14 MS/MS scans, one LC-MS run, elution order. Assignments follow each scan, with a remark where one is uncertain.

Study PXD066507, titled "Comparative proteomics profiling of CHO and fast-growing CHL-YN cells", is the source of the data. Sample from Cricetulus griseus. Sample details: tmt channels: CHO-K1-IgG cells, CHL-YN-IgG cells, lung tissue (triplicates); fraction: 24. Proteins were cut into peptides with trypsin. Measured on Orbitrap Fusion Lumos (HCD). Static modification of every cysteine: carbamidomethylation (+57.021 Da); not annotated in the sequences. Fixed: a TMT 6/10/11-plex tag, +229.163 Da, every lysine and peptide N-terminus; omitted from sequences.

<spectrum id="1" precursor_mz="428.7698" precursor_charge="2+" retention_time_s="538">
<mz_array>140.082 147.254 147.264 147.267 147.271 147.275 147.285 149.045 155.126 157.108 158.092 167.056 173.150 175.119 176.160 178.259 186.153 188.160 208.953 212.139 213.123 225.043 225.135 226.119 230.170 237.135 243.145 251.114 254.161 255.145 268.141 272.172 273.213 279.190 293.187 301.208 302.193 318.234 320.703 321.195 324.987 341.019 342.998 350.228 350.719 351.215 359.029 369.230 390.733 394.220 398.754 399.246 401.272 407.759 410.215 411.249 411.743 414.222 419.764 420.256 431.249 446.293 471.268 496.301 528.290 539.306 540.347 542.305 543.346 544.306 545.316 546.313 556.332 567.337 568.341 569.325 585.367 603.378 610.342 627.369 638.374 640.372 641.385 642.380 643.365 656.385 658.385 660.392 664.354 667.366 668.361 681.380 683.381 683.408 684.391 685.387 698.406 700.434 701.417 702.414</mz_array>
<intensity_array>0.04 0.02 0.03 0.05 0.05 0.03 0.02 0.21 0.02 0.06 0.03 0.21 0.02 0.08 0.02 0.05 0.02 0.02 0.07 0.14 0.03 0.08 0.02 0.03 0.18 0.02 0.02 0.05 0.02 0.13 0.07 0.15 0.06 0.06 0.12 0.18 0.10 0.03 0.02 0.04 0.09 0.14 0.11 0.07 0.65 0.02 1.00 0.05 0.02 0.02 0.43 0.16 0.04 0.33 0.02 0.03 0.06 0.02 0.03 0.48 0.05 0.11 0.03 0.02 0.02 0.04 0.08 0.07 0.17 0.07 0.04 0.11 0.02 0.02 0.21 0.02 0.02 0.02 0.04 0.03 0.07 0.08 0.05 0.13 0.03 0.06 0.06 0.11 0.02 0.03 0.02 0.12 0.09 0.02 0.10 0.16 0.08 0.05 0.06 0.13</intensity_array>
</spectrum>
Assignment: no confident match

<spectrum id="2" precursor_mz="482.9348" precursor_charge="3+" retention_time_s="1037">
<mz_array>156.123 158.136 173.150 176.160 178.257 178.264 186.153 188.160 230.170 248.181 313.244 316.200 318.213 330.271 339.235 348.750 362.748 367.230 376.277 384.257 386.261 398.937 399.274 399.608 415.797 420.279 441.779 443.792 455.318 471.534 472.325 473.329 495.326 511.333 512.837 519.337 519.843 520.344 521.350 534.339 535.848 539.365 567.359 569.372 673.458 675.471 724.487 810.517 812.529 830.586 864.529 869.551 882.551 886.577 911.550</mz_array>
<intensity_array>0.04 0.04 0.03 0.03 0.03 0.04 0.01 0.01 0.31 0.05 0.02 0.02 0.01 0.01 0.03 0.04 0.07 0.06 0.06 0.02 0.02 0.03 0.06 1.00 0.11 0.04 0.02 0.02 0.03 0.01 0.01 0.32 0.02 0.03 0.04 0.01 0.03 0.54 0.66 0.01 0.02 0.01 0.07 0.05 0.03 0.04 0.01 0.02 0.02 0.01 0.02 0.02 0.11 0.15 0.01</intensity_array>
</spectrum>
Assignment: not identified

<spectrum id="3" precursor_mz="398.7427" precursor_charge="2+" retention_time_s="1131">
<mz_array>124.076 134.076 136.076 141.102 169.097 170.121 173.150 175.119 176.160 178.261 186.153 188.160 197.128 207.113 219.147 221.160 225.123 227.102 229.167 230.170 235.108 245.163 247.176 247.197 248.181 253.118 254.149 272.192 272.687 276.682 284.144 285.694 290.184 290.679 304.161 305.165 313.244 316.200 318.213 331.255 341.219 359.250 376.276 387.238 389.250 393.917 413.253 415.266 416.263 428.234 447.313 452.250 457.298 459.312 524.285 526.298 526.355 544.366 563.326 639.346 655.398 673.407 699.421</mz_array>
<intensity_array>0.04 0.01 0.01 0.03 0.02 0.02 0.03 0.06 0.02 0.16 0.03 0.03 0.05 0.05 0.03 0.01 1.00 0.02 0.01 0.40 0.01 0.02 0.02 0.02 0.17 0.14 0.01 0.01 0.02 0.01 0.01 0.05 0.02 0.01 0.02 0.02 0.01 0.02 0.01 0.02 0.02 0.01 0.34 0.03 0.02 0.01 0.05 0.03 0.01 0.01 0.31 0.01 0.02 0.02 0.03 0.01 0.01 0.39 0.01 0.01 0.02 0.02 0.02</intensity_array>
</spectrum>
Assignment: unidentified

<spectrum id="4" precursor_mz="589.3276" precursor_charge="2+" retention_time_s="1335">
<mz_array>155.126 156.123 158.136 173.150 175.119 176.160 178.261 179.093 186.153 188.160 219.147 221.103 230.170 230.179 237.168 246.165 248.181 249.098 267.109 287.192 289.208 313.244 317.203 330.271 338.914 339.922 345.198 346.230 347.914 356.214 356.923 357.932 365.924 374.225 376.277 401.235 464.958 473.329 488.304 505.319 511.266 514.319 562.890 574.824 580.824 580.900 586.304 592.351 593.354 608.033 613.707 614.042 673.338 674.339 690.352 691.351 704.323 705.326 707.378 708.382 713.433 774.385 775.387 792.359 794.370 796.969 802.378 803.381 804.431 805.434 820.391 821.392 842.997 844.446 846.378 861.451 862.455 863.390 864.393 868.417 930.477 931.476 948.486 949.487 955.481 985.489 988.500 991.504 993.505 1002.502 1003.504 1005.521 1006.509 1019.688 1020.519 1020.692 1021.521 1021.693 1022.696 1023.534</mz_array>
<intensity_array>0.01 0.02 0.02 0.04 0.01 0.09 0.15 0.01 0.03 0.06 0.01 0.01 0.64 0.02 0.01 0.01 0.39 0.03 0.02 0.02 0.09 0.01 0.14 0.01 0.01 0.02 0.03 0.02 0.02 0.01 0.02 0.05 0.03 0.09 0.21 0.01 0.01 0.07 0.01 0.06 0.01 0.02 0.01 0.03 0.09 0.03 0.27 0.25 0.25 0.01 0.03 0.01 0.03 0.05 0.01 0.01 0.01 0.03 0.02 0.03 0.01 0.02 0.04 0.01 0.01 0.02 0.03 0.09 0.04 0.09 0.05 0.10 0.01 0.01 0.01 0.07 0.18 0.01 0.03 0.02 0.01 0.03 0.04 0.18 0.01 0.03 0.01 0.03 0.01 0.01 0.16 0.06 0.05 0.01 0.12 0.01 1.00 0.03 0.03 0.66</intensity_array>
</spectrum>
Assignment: SGPDSEK (very likely)
Modifications: only the fixed ones
Calculated mass: 1176.6392 Da
Protein's organism: Cricetulus griseus
Marked peaks:
230.170,intact tag
586.304,b4
592.351,y3
376.277,y1
317.203,b1
289.208,a1
374.225,b2
861.451,y6
505.319,y2
804.431,y5
802.378,b6
673.338,b5
346.230,a2
707.378,y4
774.385,a6
690.352,y4-NH3
356.214,b2-H2O

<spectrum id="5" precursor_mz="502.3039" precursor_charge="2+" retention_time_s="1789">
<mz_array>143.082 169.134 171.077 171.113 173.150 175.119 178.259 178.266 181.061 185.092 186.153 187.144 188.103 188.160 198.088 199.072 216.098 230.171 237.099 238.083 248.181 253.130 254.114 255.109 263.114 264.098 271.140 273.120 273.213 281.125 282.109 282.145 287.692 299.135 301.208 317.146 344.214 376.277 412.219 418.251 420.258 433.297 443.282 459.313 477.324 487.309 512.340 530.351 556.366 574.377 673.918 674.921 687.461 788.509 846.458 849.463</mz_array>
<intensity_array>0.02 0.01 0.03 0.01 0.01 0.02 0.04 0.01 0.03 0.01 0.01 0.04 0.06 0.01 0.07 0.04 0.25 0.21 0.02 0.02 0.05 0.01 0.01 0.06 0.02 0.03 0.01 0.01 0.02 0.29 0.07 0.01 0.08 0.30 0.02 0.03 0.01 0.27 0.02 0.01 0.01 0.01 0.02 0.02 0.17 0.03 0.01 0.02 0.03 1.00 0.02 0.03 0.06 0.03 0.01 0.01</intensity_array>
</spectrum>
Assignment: unassigned

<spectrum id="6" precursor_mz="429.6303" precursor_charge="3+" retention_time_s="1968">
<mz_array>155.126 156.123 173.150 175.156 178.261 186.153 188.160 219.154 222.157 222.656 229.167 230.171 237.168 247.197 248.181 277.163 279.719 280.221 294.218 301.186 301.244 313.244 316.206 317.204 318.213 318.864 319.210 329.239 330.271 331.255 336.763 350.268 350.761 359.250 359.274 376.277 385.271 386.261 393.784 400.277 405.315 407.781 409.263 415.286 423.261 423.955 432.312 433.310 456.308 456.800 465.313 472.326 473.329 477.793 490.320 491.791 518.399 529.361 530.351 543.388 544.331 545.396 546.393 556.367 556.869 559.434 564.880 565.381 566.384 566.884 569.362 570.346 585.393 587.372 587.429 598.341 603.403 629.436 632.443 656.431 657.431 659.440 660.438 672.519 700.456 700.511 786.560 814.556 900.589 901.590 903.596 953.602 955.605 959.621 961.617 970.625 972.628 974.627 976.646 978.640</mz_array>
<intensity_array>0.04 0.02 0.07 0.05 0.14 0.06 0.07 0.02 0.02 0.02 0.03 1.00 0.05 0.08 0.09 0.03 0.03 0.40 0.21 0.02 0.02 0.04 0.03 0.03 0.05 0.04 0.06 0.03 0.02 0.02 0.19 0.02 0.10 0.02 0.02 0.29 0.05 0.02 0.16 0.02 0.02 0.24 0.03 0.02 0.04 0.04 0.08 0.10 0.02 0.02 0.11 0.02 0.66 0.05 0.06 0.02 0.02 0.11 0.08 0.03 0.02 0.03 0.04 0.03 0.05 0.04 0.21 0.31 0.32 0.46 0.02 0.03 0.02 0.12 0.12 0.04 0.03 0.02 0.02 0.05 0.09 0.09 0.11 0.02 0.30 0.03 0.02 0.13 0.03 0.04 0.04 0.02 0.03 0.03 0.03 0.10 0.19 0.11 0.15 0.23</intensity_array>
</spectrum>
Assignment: unknown

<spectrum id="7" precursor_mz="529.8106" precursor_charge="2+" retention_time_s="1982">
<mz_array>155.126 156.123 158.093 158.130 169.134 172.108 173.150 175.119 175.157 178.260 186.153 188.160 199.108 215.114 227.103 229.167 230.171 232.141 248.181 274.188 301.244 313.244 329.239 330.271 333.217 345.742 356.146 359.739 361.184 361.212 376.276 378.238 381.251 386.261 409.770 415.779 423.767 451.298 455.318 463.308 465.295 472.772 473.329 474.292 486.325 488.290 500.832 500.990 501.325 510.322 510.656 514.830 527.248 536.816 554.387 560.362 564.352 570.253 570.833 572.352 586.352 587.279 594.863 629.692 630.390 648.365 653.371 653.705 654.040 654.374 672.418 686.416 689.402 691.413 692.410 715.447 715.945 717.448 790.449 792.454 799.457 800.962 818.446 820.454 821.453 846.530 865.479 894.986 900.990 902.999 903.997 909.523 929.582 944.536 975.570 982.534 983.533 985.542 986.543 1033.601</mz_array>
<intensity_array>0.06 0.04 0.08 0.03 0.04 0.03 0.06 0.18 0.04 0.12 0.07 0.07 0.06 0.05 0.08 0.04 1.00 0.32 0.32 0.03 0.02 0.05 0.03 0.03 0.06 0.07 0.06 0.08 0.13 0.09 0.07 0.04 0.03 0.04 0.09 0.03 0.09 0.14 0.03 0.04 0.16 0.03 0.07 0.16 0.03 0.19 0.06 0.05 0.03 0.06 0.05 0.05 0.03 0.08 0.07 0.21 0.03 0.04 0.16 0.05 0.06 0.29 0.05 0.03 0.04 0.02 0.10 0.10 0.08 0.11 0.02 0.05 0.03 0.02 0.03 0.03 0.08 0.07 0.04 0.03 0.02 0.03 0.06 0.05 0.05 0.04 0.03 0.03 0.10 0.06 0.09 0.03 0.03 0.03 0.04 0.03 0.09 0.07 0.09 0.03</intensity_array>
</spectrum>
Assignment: unknown
Seems to contain ions of: MKQEPVKPEEGR (4+), giving y1 175.119, y2 232.141, y3 361.184, y5 587.279, b3 846.530, y6 944.536, b4 975.570

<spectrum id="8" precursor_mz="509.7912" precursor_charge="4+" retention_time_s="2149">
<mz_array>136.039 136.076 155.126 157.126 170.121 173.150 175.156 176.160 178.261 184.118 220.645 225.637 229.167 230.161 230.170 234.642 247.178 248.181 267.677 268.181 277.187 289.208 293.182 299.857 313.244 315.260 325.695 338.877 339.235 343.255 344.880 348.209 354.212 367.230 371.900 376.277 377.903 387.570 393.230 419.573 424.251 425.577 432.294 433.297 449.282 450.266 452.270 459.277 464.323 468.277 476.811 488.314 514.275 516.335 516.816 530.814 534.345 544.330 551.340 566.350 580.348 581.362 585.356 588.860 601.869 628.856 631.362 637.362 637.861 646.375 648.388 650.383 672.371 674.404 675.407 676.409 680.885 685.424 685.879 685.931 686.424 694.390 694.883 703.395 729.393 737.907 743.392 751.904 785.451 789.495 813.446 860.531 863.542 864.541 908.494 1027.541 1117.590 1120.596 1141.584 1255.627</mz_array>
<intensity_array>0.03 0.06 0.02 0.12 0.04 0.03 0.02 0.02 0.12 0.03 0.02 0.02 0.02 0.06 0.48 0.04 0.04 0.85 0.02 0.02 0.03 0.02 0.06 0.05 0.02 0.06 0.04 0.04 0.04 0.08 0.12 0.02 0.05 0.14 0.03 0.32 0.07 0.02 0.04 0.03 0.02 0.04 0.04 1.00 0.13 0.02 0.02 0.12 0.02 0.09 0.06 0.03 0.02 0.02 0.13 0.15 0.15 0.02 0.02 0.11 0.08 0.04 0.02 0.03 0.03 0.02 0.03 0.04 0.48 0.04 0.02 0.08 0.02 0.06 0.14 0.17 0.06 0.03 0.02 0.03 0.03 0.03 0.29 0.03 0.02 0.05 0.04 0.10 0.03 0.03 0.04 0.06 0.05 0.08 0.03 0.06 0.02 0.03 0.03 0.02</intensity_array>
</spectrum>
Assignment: no reliable match

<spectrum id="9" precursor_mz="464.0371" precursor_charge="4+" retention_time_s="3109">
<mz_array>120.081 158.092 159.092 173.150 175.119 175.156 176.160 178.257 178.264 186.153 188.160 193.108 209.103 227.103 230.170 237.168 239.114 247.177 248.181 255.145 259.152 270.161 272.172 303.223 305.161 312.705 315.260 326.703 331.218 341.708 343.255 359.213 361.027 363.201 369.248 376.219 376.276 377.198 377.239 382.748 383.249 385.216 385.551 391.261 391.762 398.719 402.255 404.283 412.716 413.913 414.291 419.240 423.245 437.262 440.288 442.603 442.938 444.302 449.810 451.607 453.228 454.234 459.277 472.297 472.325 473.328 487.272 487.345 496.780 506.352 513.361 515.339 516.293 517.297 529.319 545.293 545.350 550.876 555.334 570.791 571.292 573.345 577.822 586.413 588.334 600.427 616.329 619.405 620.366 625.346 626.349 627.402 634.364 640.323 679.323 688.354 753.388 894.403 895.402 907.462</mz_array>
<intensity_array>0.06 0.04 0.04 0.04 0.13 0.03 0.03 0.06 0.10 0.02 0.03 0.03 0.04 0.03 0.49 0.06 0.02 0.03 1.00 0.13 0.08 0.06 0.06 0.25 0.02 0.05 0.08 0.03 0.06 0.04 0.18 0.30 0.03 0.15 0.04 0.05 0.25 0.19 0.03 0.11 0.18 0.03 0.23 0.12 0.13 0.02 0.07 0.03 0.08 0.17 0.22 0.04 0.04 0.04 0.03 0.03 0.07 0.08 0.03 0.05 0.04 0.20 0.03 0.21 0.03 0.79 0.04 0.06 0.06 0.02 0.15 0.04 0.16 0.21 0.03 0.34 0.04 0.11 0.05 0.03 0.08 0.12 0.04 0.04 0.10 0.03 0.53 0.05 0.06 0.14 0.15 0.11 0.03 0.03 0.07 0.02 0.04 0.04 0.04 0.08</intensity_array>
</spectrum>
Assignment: none found

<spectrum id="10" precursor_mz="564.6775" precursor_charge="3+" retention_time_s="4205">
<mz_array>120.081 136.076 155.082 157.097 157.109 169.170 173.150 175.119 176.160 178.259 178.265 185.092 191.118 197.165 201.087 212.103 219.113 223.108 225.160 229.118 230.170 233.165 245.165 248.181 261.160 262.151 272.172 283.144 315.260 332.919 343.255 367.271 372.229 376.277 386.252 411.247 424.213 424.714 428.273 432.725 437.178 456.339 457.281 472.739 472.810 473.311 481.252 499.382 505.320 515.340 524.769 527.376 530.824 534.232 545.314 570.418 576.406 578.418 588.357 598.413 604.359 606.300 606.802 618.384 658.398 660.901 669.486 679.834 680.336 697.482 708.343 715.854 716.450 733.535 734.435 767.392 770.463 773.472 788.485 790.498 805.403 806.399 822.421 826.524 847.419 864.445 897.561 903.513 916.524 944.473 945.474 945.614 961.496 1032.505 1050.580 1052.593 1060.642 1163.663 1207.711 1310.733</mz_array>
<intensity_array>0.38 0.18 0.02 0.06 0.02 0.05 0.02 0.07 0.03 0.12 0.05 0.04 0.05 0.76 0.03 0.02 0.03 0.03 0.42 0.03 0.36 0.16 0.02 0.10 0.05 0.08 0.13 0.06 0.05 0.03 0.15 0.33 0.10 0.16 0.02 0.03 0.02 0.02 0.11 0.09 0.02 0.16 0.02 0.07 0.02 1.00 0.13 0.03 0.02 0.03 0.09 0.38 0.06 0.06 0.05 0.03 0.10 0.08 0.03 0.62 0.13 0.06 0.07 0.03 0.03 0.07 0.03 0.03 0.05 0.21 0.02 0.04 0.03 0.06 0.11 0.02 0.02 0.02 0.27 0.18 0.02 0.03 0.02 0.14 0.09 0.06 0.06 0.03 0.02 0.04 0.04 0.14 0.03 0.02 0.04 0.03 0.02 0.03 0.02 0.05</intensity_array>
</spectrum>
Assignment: none found
Seems to contain ions of: LLAAVEAFYSPPSHDRPR (4+), giving y1 175.119, y2 272.172, y3 428.273, b2 456.339, b3 527.376, b4 598.413, b5 697.482, y6 767.392, b6 826.524, y7 864.445, b7 897.561, y8 961.496

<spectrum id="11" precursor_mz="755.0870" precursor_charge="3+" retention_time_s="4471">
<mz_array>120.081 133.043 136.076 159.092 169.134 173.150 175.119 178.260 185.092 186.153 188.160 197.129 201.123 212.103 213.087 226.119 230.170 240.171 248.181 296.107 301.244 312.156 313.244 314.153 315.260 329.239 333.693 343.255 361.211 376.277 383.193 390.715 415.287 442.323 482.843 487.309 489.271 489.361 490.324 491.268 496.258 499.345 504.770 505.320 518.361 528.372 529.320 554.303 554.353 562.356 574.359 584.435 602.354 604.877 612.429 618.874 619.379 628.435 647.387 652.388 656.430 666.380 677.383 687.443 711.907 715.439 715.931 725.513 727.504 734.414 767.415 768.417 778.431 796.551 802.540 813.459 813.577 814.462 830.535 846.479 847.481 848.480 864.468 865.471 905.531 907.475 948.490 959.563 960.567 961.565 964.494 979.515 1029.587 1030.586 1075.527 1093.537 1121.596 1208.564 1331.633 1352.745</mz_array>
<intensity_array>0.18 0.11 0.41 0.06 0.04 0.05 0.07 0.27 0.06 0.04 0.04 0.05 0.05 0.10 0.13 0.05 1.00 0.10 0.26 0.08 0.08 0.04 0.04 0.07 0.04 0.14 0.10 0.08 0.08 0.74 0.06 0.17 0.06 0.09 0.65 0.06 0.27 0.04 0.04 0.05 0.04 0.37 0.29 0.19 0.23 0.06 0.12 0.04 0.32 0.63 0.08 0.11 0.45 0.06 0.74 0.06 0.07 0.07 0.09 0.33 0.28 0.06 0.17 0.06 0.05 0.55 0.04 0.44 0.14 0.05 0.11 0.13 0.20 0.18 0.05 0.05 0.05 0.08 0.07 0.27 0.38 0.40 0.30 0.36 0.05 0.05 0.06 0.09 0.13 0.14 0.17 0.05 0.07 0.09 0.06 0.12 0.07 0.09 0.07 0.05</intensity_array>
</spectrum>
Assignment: unknown
Seems to contain ions of: MQLIMLCYNPDFEK (3+), giving y1 376.277, b2 489.271, y2 505.320, b3 602.354, y3 652.388, b4 715.439, y4 767.415, b5 846.479, y5 864.468, b6 959.563

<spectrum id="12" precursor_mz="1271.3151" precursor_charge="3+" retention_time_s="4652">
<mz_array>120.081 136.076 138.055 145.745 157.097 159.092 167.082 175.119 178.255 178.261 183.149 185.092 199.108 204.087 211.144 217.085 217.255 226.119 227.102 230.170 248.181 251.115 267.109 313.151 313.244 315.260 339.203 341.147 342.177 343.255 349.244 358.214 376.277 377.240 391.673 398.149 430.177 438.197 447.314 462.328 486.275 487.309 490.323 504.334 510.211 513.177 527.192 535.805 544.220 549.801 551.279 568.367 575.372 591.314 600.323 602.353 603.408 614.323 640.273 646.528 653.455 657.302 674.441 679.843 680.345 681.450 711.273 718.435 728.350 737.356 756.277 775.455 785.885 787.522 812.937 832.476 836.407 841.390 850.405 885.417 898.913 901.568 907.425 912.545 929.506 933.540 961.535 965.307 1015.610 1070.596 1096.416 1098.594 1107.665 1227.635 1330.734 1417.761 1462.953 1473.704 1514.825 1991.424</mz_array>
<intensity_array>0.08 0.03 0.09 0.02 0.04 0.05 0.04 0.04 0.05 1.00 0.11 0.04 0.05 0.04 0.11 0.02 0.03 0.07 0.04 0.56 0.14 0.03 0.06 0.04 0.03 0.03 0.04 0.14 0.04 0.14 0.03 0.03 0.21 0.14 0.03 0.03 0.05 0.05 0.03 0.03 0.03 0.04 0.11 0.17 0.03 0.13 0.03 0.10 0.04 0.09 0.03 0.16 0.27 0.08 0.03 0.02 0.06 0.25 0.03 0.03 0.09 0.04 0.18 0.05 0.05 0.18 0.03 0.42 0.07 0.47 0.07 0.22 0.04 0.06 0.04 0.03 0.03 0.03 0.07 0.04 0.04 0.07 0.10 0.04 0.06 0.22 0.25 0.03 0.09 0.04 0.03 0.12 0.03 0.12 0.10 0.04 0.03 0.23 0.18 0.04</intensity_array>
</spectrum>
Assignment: no confident match
Seems to contain ions of: FILDGWHEMDPENPLFQPSPSMNNLVAQK (3+), giving y1 376.277, b2 490.323, y2 504.334, y3 575.372, b3 603.408, y4 674.441, b4 718.435, b5 775.455, y5 787.522, y6 901.568, b6 961.535, y7 1015.610, b7 1098.594, b8 1227.635, y10 1330.734, y11 1417.761, b10 1473.704, y12 1514.825

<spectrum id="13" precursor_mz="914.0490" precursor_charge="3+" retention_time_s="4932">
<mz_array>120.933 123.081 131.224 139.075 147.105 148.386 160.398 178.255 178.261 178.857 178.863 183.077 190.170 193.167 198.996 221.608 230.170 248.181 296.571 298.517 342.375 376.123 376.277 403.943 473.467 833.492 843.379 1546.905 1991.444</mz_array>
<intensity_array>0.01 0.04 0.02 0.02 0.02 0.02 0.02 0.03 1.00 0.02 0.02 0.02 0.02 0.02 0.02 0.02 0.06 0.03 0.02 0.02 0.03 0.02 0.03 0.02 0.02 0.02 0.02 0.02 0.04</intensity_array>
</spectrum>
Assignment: not identified

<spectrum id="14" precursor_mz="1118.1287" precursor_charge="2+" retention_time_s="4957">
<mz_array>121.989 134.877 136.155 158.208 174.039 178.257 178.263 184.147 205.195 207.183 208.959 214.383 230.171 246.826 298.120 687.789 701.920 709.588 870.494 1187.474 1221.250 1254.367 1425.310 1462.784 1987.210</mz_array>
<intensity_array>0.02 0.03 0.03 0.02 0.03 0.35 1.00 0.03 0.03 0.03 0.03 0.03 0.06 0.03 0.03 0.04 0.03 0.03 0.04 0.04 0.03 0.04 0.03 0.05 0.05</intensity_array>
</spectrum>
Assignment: no reliable match